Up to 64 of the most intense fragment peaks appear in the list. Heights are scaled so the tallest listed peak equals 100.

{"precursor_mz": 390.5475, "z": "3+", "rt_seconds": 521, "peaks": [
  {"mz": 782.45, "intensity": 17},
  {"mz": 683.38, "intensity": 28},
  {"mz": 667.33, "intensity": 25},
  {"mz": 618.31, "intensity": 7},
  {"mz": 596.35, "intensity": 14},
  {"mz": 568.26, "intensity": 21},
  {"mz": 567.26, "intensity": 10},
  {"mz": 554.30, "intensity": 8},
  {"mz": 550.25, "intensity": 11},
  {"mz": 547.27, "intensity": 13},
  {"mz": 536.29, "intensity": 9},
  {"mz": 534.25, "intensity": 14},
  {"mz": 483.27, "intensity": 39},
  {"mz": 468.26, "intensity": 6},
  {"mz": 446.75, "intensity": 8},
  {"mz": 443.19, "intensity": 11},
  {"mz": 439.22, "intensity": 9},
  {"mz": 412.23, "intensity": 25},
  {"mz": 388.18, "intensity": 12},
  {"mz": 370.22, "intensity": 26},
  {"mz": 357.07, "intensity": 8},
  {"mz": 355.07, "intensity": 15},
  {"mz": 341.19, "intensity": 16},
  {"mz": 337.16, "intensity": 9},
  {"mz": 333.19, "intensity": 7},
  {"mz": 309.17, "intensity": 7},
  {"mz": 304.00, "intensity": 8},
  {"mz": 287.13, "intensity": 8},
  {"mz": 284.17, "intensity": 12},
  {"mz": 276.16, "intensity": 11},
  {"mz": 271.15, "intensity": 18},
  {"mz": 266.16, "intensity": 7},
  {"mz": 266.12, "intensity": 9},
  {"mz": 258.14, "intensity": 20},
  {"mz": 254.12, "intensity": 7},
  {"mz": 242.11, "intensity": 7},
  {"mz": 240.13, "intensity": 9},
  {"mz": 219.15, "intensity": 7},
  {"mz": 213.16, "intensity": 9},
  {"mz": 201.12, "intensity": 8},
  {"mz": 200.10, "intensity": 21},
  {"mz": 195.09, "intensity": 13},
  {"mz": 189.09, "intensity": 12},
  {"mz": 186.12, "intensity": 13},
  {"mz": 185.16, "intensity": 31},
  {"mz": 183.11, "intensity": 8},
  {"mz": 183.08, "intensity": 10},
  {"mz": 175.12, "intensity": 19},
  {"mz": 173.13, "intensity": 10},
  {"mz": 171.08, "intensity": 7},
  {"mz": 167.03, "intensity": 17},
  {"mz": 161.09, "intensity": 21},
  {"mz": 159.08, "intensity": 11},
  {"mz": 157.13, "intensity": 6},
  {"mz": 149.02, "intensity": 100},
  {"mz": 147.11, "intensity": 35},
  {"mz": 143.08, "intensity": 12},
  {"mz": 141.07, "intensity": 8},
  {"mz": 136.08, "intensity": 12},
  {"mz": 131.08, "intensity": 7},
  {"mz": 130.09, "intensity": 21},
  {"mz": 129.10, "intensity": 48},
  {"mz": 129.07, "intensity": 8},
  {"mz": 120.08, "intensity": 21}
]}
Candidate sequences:
  TSAQVSLAAGHK - confident
PTMs: none
Elemental formula: C49H84N16O17
Theoretical neutral mass: 1168.6200 Da
Share of listed intensity explained: 39%
Cleavages seen: 9 of 11
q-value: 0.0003
Protein match: von Willebrand factor A domain-containing protein 5A (VWA5A, O00534)
Organism: Homo sapiens
Measured neutral mass: 1168.621 Da
Order taken from the database: T1-S2, A3-Q4
Ion assignments:
- 147.11: y1
- 284.17: y2
- 341.19: y3
- 412.23: y4
- 483.27: y5
- 596.35: y6
- 683.38: y7
- 782.45: y8
- 189.09: b2
- 388.18: b4
- 129.10: y1-H2O
- 130.09: y1-NH3
- 266.16: y2-H2O
- 333.19: y7-H2O(2+)
- 446.75: y9-H2O(2+)
- 171.08: b2-H2O
- 242.11: b3-H2O
- 161.09: a2
- 200.10: int AAG
- 266.12: int AGH
- 287.13: int SAQ
- 337.16: int AAGH

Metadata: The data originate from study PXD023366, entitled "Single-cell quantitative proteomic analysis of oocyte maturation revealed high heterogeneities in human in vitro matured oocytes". The sample derives from Homo sapiens. Experimental condition: material: oocyte (single cell); time: germinal vesicle stage; treatment: none (immature). The protease here was trypsin. Instrument used: Q Exactive HF. Fragmentation used: HCD.